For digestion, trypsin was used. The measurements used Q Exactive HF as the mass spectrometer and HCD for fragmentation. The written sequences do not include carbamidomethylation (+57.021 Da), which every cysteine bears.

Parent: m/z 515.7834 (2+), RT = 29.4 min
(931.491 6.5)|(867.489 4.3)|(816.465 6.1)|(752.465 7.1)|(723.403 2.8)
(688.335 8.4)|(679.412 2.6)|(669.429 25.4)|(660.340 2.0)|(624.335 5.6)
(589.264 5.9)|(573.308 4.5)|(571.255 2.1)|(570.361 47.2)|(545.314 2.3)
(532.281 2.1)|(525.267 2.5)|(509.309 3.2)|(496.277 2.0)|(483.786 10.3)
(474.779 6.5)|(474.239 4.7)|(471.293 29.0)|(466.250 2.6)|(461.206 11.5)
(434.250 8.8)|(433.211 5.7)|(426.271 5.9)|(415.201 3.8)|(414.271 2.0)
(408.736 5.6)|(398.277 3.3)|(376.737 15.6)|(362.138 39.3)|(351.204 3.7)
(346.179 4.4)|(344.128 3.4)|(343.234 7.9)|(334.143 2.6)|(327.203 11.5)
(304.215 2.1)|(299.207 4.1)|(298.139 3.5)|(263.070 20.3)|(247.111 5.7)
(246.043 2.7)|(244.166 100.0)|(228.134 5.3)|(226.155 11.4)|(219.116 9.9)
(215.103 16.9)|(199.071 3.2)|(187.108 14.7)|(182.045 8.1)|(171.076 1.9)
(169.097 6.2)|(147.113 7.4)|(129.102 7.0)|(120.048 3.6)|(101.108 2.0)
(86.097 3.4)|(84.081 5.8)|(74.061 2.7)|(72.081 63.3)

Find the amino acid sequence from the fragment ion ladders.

Precursor m/z = 515.7834, charge = 2+, neutral mass = 1029.552 Da.

Beginning at water plus a proton (19.018), read the y ions from the C-terminus:
y1 147.113: +128.095 = K
y2 244.166: +97.053 = P
y3 343.234: +99.068 = V
y4 414.271: +71.037 = A
y5 471.293: +57.022 = G
y6 570.361: +99.068 = V
y7 669.429: +99.068 = V
y8 816.465: +147.036 = M(+15.99)
y9 931.491: +115.026 = D
Beyond the last y ion, up to the whole peptide (MH+): 99.07 = V

b ladder, read from the N-terminal end, beginning with a proton (1.007):
b2 215.103: +214.096 = tentatively D + V, order unknown
b3 362.138: +147.035 = M(+15.99)
b4 461.206: +99.068 = V
b? 688.335: +227.129 = tentatively A + R, or L/I + N, or Q + V, order unknown
Delta (MH+ - H2O - last b): 324.21 = residues left unassigned

The peptide comes out as VDM(+15.99)VVGAVPK, calculated mass 1029.553 Da.

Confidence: 0.99
Identified fragments: 72.081 imm(V) | 84.081 imm(K-NH3) | 101.108 imm(K) | 129.102 y1-H2O | 147.113 y1 | 187.108 a2 | 215.103 b2 | 219.116 internal M(+15.99)V-CO | 226.155 y2-H2O | 228.134 internal VGA | 244.166 y2 | 247.111 internal M(+15.99)V | 263.070 internal DM(+15.99) | 298.139 b3-CH4SO | 327.203 internal VVGA | 334.143 a3 | 343.234 y3 | 344.128 b3-H2O | 346.179 internal M(+15.99)VV | 362.138 b3 | 376.737 y8-CH4SO 2+ | 408.736 y8 2+ | 414.271 y4 | 433.211 a4 | 434.250 y9-CH4SO 2+ | 461.206 b4 | 466.250 y9 2+ | 471.293 y5 | 483.786 precursor-CH4SO 2+ | 496.277 b5-CH4SO | 570.361 y6 | 624.335 b7-CH4SO | 660.340 a7 | 669.429 y7 | 688.335 b7 | 723.403 b8-CH4SO | 752.465 y8-CH4SO | 816.465 y8 | 867.489 y9-CH4SO | 931.491 y9